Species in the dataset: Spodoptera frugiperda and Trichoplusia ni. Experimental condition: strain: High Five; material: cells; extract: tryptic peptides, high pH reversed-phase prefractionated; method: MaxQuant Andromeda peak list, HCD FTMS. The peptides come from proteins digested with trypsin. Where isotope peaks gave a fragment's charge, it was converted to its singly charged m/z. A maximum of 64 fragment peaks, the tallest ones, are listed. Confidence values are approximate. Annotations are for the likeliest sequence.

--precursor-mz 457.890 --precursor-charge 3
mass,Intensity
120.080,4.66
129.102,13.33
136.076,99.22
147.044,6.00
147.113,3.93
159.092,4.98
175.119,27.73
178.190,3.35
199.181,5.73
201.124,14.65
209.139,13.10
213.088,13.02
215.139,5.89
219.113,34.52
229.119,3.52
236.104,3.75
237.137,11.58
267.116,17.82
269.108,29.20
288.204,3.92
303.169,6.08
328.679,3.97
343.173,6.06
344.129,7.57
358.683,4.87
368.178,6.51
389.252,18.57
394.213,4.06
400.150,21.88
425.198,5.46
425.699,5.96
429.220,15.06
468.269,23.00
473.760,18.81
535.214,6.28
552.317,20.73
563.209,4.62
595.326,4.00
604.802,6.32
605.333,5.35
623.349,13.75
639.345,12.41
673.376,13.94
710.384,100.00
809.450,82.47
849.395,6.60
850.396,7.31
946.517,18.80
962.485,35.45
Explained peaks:
m/z 175.119: y1+
m/z 288.204: y2+
m/z 389.252: y3+
m/z 552.317: y4+
m/z 623.349: y5+
m/z 710.384: y6+
m/z 809.450: y7+
m/z 946.517: y8+
m/z 473.760: y8++
m/z 604.802: y10++
m/z 563.209: b4+
m/z 267.116: a2+
m/z 535.214: a4+
m/z 209.139: internal-HV-CO
m/z 215.139: internal-TL
m/z 237.137: internal-HV
m/z 269.108: internal-MH
m/z 368.178: internal-MHV
m/z 400.150: internal-MMH
m/z 136.076: imm Y
Candidates:
* YMMHVSAYTLR	0.99
Modifications: none | Share of listed intensity explained: 65% | Cleavages seen: 9 of 10 | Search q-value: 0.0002 | Residues the ladder does not order: none